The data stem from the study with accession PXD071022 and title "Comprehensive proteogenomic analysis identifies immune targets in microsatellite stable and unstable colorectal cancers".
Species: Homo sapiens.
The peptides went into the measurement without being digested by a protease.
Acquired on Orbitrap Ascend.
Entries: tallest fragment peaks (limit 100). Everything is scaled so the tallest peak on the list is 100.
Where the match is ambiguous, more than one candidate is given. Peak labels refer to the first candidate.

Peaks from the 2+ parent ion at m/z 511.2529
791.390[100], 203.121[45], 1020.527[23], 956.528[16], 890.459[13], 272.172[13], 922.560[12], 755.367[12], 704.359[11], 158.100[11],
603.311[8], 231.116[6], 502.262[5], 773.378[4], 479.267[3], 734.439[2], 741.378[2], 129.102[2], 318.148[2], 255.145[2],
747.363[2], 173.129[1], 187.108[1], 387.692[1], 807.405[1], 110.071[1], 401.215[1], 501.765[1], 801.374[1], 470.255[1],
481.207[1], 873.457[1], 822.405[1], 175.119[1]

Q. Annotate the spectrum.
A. 175.119: y(1) | 272.172: y(2) | 401.215: y(3) | 502.262: y(4) | 603.311: y(5) | 704.359: y(6) | 791.390: y(7) | 890.459: y(8) | 231.116: b(2) | 318.148: b(3) | 255.145: y(2)-NH3 | 773.378: y(7)-H2O | 203.121: a(2) | 187.108: VS internal

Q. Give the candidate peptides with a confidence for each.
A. MVSTTTEPR, probability 99%

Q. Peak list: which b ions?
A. b2 and b3.

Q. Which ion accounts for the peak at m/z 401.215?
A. Identity of m/z 401.215: y(3) - the last 3 residues (EPR), charge 1+.

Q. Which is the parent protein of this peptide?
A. Phospholipid-transporting ATPase VB (ATP10B, O94823), residues 594 to 602.

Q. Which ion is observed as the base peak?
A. The peak at m/z 791.390 is y(7): the last 7 residues (STTTEPR), charge 1+.